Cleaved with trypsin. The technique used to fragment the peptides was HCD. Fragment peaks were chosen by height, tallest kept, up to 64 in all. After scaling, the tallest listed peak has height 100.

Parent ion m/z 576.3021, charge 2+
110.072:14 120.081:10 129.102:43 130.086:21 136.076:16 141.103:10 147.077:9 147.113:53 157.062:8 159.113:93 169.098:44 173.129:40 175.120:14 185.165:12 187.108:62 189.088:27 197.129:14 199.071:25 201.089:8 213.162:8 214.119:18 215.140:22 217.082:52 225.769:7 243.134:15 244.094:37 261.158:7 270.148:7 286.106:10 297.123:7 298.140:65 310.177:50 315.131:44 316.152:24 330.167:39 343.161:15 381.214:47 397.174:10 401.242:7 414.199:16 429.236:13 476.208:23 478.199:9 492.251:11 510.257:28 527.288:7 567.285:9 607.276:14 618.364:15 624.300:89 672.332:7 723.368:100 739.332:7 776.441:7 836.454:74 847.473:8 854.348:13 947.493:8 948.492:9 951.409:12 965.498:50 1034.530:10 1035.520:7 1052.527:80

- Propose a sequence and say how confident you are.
  VSELVNEAYK
Probability: 0.99
Alternative assignments: nothing close

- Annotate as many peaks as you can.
  129.102 y1-H2O | 130.086 y1-NH3 | 136.076 imm. Y | 147.113 y1 | 159.113 a2 | 169.098 b2-H2O | 185.165 internal LV-CO | 187.108 b2 | 189.088 internal SE-CO | 199.071 internal SE-H2O | 201.089 internal EA | 213.162 internal LV | 214.119 internal VN | 215.140 internal EL-CO | 217.082 internal SE | 243.134 internal EL | 244.094 internal NE | 297.123 internal NEA-H2O | 298.140 b3-H2O | 310.177 y2 | 315.131 internal NEA | 316.152 b3 | 330.167 internal SEL | 343.161 internal VNE | 381.214 y3 | 401.242 a4 | 414.199 internal VNEA | 429.236 b4 | 492.251 y4-H2O | 510.257 y4 | 607.276 y5-NH3 | 624.300 y5 | 723.368 y6 | 836.454 y7 | 947.493 y8-H2O | 948.492 y8-H2O 13C | 965.498 y8 | 1052.527 y9

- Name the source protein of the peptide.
  Nucleoid-associated protein (LOC123132479, A0A9R1I7H7), residues 147 to 156 (shared; other genes: 2).